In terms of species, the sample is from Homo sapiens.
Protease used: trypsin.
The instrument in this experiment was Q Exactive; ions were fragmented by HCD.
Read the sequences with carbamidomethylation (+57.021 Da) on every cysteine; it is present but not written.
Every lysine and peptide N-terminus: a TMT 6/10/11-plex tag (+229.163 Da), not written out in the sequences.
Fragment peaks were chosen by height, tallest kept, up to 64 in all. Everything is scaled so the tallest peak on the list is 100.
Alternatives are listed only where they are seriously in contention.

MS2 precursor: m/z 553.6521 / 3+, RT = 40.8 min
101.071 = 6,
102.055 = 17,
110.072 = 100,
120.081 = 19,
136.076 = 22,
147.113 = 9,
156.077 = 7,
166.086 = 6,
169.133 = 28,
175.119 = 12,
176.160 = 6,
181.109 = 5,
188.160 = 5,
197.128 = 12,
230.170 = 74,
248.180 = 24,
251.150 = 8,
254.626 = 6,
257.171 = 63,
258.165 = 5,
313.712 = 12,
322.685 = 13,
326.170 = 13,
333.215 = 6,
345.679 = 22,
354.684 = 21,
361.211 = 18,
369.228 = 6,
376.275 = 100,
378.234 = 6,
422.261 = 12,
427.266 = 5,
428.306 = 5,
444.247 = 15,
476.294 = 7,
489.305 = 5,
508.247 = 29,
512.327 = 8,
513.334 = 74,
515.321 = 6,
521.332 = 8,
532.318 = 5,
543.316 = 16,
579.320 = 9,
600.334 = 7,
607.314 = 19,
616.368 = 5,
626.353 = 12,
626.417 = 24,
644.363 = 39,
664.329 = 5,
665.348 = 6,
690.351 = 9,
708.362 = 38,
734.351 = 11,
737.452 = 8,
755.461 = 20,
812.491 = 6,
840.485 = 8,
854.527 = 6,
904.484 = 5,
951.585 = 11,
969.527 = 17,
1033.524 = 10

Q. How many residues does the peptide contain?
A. Its length is 10 residues.

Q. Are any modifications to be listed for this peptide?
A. Yes. Modification list: oxidation on M2.

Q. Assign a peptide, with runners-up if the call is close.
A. MM(ox)VTPVELHK
Estimated probability: 98%

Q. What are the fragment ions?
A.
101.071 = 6 ?,
102.055 = 17 imm E,
110.072 = 100 imm H,
120.081 = 19 ?,
136.076 = 22 ?,
147.113 = 9 ?,
156.077 = 7 ?,
166.086 = 6 ?,
169.133 = 28 internal PV-CO,
175.119 = 12 ?,
176.160 = 6 ?,
181.109 = 5 ?,
188.160 = 5 ?,
197.128 = 12 internal PV,
230.170 = 74 whole tag,
248.180 = 24 ?,
251.150 = 8 internal LH,
254.626 = 6 ?,
257.171 = 63 y2²⁺,
258.165 = 5 ?,
313.712 = 12 y3²⁺,
322.685 = 13 ?,
326.170 = 13 internal PVE,
333.215 = 6 a1,
345.679 = 22 ?,
354.684 = 21 ?,
361.211 = 18 b1,
369.228 = 6 y4-H2O²⁺,
376.275 = 100 y1,
378.234 = 6 y4²⁺,
422.261 = 12 ?,
427.266 = 5 ?,
428.306 = 5 ?,
444.247 = 15 b2-CH4SO,
476.294 = 7 y6²⁺,
489.305 = 5 ?,
508.247 = 29 b2,
512.327 = 8 ?,
513.334 = 74 y2,
515.321 = 6 ?,
521.332 = 8 ?,
532.318 = 5 p-CH4SO³⁺,
543.316 = 16 b3-CH4SO,
579.320 = 9 a3,
600.334 = 7 ?,
607.314 = 19 b3,
616.368 = 5 ?,
626.353 = 12 ?,
626.417 = 24 y3,
644.363 = 39 b4-CH4SO,
664.329 = 5 ?,
665.348 = 6 ?,
690.351 = 9 b4-H2O,
708.362 = 38 b4,
734.351 = 11 ?,
737.452 = 8 y4-H2O,
755.461 = 20 y4,
812.491 = 6 ?,
840.485 = 8 b6-CH4SO,
854.527 = 6 y5,
904.484 = 5 b6,
951.585 = 11 y6,
969.527 = 17 b7-CH4SO,
1033.524 = 10 b7

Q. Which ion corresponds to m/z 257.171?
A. m/z 257.171: y2²⁺, the last 2 residues (HK), charge 2+.

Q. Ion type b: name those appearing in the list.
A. b1, b2, b3, b4, b6 and b7.

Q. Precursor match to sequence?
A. The error is +2.6 ppm, given a calculated m/z of 553.6506.